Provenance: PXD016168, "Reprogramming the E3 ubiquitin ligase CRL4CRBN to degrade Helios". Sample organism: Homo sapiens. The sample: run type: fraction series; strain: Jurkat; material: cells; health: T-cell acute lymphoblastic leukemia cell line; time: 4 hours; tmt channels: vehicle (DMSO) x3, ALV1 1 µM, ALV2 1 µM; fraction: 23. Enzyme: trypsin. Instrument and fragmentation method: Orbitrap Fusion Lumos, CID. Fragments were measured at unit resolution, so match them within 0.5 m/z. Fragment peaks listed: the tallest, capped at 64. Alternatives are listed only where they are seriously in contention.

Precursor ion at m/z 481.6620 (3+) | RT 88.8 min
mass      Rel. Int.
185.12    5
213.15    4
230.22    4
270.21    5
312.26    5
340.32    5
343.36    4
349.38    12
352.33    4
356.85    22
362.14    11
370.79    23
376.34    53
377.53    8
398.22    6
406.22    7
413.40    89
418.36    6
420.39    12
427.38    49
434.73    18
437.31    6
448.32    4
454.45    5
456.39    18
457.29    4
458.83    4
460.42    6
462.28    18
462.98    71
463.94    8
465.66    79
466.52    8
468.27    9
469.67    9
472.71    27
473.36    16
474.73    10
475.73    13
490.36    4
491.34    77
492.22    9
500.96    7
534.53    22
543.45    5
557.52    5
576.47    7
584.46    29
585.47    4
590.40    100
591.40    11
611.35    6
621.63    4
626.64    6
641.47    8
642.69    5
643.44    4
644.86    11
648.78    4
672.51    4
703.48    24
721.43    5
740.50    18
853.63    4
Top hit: LIK(+229.16)GVIVDK(+229.16) (prob. 0.99)
Formula: C62[13C]8H125N13[15N]2O16; Mass error: +0.3 ppm; Matched intensity: 45%; Cleavages seen: 6 of 8; Protein match: T-complex protein 1 subunit epsilon (CCT5, P48643); Order not shown by the fragments: L1-K3
Fragment matches: 376.34: y1 +K(+229.16), 491.34: y2 +D, 590.40: y3 +V, 703.48: y4 +I, 352.33: y4^2+, 584.46: b3 +LIK(+229.16), 641.47: b4 +G, 740.50: b5 +V, 370.79: b5^2+, 853.63: b6 +I, 427.38: b6^2+, 534.53: b8^2+ +VD, 473.36: y2-H2O, 475.73: p-H2O^3+, 377.53: y1 M+1, 492.22: y2 M+1, 585.47: b3 M+1, 591.40: y3 M+1